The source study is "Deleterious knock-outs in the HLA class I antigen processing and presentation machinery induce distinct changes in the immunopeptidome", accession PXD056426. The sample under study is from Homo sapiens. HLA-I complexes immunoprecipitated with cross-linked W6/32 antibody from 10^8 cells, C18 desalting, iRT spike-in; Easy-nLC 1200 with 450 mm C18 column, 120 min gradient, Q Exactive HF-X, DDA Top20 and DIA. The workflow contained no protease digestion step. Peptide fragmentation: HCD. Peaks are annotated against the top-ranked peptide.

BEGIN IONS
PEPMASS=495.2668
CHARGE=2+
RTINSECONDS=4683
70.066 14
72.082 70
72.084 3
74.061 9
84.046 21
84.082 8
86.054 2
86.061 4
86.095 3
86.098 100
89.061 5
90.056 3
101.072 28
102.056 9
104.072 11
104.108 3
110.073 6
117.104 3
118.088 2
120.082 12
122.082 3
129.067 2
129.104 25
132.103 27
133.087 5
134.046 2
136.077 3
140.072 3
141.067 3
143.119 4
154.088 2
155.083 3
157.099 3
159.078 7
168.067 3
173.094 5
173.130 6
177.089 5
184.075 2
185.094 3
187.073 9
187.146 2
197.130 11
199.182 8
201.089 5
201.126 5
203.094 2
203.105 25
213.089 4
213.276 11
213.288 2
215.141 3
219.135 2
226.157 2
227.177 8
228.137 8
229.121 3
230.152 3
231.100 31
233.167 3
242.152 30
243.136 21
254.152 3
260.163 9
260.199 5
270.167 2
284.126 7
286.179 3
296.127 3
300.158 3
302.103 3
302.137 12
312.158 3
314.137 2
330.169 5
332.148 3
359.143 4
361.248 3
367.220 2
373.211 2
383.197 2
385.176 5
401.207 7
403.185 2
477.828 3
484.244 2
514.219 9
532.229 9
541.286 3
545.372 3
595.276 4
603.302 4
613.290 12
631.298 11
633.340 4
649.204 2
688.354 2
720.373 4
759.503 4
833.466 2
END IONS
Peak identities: immonium V at 72.082 | a(1) at 74.061 | immonium E-H2O at 84.046 | immonium L/I at 86.098 | immonium Q at 101.072 | immonium E at 102.056 | y(1) at 132.103 | int AT-H2O at 155.083 | int AT at 173.094 | int EA at 201.089 | int EV-CO at 201.126 | a(2) at 203.105 | b(2)-H2O at 213.089 | int VQ at 228.137 | int EV at 229.121 | b(2) at 231.100 | y(2)-H2O at 242.152 | y(2)-NH3 at 243.136 | y(2) at 260.163 | b(3)-H2O at 284.126 | b(3) at 302.137 | int TEV-H2O at 312.158 | int TEV at 330.169 | b(4)-H2O at 385.176 | int ATEV at 401.207 | b(4) at 403.185 | b(5)-H2O at 514.219 | b(5) at 532.229 | a(6) at 603.302 | b(6)-H2O at 613.290 | b(6) at 631.298
Suggested sequence: TEATEVVQL - 0.99
Modifications: none
Molecular formula: C42H72N10O17
Theoretical neutral mass: 988.5077 Da
Precursor error: +11.5 ppm
Explained intensity: 62%
Bonds covered: 7 of 8
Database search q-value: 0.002
Protein match: Fanconi anemia group D2 protein (FANCD2, Q9BXW9)
Residues: 952-960
Order not shown by the fragments: T1-E2